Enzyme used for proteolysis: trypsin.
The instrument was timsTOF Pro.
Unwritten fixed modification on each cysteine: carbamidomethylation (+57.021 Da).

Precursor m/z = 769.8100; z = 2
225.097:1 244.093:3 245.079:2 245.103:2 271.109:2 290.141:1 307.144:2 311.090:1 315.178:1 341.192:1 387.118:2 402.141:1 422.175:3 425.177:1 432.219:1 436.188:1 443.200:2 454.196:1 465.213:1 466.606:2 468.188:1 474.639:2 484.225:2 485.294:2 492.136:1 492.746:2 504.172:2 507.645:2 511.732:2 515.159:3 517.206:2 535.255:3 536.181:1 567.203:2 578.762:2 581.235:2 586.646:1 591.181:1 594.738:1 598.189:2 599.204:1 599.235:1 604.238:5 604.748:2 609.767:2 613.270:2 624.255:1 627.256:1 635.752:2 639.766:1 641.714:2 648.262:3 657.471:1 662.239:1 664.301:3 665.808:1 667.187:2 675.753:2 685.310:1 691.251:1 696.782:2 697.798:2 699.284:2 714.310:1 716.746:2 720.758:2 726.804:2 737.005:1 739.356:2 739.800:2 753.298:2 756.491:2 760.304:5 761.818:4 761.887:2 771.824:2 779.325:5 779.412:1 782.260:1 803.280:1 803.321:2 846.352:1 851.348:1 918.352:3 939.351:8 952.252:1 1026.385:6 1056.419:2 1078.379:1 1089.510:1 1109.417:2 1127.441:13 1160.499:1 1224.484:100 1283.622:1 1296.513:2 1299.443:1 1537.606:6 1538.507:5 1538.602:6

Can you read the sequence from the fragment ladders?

A neutral mass of 1537.605 Da follows from the precursor at m/z 769.8100 with charge 2+.

y series, read from the C-terminus, beginning at water plus a proton (19.018):
y2 307.144: +288.126 = a gap (could be C(+57.02) + K, in either order)
y3 422.175: +115.031 = D
y4 535.255: +113.080 = L/I
y5 664.301: +129.046 = E
y6 779.325: +115.024 = D
y7 939.351: +160.026 = C(+57.02)
y8 1026.385: +87.034 = S
y9 1127.441: +101.056 = T
y10 1224.484: +97.043 = P
Interval from the last y ion to the full peptide (MH+): 314.13 = a gap (could be Q + W, in either order)

b series, N-terminal end first, starting from the mass of a proton (1.007):
b? 244.093: +243.086 = a gap (could be D + Q, or E + N, or G + W, in either order)
b? 760.304: +516.211 = an open gap

The complement of y 1224.484 lies 71.04 from b 244.093: A

Combined: [243.086]APTSCDELD[288.126]. These steps give only the mass of each gap. Each L may be isoleucine.

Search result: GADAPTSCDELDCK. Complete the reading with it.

GAD accounts for the 243.086 gap (calc. 243.086).
C[Carbamidomethyl]K accounts for the 288.126 gap (calc. 288.126).
The whole peptide comes to 1537.602 Da, against 1537.605 measured.

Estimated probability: 99%
Peak identities: [(244.093, "b3"), (245.079, "int. DE"), (307.144, "y2"), (422.175, "y3"), (535.255, "y4"), (604.238, "y10-NH3++"), (648.262, "y11++"), (664.301, "y5"), (696.782, "y12-H2O++"), (760.304, "b8"), (779.325, "y6"), (939.351, "y7"), (1026.385, "y8"), (1109.417, "y9-H2O"), (1127.441, "y9"), (1224.484, "y10")]